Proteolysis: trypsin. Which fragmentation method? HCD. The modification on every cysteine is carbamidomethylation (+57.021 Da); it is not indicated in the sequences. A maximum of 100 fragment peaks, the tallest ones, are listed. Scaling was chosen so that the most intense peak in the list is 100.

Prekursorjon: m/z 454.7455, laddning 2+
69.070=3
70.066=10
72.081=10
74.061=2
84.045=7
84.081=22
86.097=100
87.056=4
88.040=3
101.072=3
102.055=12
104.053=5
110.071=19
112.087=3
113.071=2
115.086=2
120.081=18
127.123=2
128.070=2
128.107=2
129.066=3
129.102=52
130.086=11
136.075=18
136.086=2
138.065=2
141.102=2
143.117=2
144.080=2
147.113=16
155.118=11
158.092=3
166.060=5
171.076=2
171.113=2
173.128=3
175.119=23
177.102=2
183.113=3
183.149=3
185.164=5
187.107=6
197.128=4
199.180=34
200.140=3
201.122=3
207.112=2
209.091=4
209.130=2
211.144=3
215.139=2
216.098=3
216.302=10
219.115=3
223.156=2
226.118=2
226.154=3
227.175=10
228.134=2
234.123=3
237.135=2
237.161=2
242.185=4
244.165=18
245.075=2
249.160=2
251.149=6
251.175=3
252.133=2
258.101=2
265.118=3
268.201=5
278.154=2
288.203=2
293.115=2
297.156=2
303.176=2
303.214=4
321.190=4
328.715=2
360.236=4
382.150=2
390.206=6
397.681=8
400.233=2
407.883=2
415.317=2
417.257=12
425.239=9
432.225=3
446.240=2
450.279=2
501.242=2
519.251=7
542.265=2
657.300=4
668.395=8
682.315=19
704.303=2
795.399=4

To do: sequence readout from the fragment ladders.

From precursor m/z 454.7455 and charge 2+, the neutral mass comes to 907.476 Da.

y ladder from the C-terminus, baseline water + proton = 19.018:
y1 175.119: +156.101 = R
y2 303.176: +128.057 = Q
y3 390.206: +87.030 = S
y4 519.251: +129.045 = E
y5 682.315: +163.064 = Y
y6 795.399: +113.084 = L/I
Whole peptide (MH+) minus the last y ion: 113.08 = L/I

ILYESQR is the matched peptide, and its calculated mass is 907.476 Da. The mass differences alone cannot distinguish L from I.

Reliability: 0.99
Annotated peaks: Imm-E-H2O (84.045), Imm-L/I (86.097), Imm-Q (101.072), Imm-E (102.055), Imm-R-NH3 (112.087), Imm-Y (136.075), y1-NH3 (158.092), y1 (175.119), a2 (199.180), b2 (227.175), y2 (303.176), y3 (390.206), y4-H2O (501.242), y4 (519.251), y5 (682.315), y6 (795.399)